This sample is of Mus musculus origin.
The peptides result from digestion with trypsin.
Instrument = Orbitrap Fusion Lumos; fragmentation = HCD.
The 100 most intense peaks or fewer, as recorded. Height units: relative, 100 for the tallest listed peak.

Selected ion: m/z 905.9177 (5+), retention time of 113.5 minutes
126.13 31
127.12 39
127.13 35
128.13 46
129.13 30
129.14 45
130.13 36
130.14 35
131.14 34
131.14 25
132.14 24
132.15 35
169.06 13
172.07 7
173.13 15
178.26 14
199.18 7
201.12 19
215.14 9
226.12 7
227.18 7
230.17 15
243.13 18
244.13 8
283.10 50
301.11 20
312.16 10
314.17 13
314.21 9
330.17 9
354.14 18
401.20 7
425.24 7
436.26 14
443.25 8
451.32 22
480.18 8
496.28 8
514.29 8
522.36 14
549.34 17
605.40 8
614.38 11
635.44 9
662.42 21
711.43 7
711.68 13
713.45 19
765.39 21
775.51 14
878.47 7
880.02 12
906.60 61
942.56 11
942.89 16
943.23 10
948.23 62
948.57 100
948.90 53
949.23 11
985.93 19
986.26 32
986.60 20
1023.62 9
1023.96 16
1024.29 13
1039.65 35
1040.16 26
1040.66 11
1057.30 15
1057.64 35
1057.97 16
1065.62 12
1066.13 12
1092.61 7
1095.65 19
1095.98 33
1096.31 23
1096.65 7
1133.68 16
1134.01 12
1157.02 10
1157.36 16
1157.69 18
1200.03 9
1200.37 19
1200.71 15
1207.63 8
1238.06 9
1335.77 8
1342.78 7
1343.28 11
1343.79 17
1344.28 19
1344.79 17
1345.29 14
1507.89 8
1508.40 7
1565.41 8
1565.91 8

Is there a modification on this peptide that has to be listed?
Yes. The peptide carries the following: a TMTpro tag on K25 and a TMTpro tag on K36.

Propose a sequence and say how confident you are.
  EGNASGVSLLEALDTILPPTRPTDK(tmtpro)PLRLPLQDVYK(tmtpro) | 99%

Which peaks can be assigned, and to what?
451.32	y(1)+
614.38	y(2)+
713.45	y(3)+
549.34	y(11)+++
1039.65	y(12)++
948.23	y(19)+++
985.93	y(20)+++
1023.62	y(21)+++
1057.30	y(22)+++
1095.65	y(23)+++
1157.02	y(25)+++
1200.03	y(26)+++
301.11	b(3)+
169.06	b(2)-H2O+
283.10	b(3)-H2O+
354.14	b(4)-H2O+
226.12	int. SGV-H2O
244.13	int. SGV
312.16	int. LDT-H2O
314.17	int. LEA
314.21	int. SLL
330.17	int. LDT
401.20	int. ALDT
443.25	int. SLLE
126.13	reporter ion
127.12	reporter ion
127.13	reporter ion
128.13	reporter ion
129.13	reporter ion
129.14	reporter ion
130.13	reporter ion
130.14	reporter ion
131.14	reporter ion
131.14	reporter ion
132.14	reporter ion
132.15	reporter ion
948.57	y(19)+++ iso1
948.90	y(19)+++ iso2
949.23	y(19)+++ iso3
986.26	y(20)+++ iso1
986.60	y(20)+++ iso2
1023.96	y(21)+++ iso1
1024.29	y(21)+++ iso2
1040.16	y(12)++ iso1
1040.66	y(12)++ iso2
1057.64	y(22)+++ iso1
1057.97	y(22)+++ iso2
1095.98	y(23)+++ iso1
1096.31	y(23)+++ iso2
1096.65	y(23)+++ iso3
1157.36	y(25)+++ iso1
1157.69	y(25)+++ iso2
1200.37	y(26)+++ iso1
1200.71	y(26)+++ iso2

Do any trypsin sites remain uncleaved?
1 skipped, after R28.

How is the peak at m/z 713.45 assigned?
m/z 713.45 is labelled y(3)+, which refers to the last 3 residues (VYK), charge 1+.